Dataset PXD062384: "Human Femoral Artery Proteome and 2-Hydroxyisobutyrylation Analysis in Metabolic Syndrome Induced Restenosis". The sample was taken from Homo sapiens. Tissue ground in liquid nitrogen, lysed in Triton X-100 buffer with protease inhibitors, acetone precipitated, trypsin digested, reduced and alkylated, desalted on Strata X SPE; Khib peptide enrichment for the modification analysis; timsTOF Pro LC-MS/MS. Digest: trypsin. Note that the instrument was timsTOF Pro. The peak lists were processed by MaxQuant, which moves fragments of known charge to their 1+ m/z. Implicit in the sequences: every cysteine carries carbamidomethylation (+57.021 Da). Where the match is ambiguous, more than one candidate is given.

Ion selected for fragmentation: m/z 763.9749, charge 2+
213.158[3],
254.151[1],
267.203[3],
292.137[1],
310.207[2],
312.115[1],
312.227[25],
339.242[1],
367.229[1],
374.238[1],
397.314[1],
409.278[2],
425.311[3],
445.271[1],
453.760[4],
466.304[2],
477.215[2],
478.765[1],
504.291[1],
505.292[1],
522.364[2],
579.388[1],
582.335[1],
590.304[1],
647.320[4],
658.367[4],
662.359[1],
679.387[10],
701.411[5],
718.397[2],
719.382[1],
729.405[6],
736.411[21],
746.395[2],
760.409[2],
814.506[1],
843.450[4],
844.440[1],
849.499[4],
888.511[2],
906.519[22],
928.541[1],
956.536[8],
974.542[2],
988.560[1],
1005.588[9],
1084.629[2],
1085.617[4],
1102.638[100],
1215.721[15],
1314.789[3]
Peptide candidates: {"VIVIPVGIGPHANLK": "99%"}
Molecular formula: C72H123N19O17
Calculated mass: 1525.9344 Da
Mass error: +0.5 ppm
Matched intensity: 79%
Backbone bonds with an ion: 11 of 14
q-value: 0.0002
Organism: Homo sapiens
Measured neutral mass: 1525.935 Da
Residues the ladder does not order: V1-I2, N13-K15
Ions assigned: b2 213.158; PVG internal 254.151; b3 312.227; y3 374.238; a4 397.314; VIPV internal 409.278; b4 425.311; y4 445.271; y9^2 453.760; b5 522.364; y5 582.335; y6-NH3 662.359; y6 679.387; y7-NH3 719.382; y7 736.411; y8 849.499; y9 906.519; y10-NH3 988.560; y10 1005.588; y11-NH3 1085.617; y11 1102.638; y12 1215.721; y13 1314.789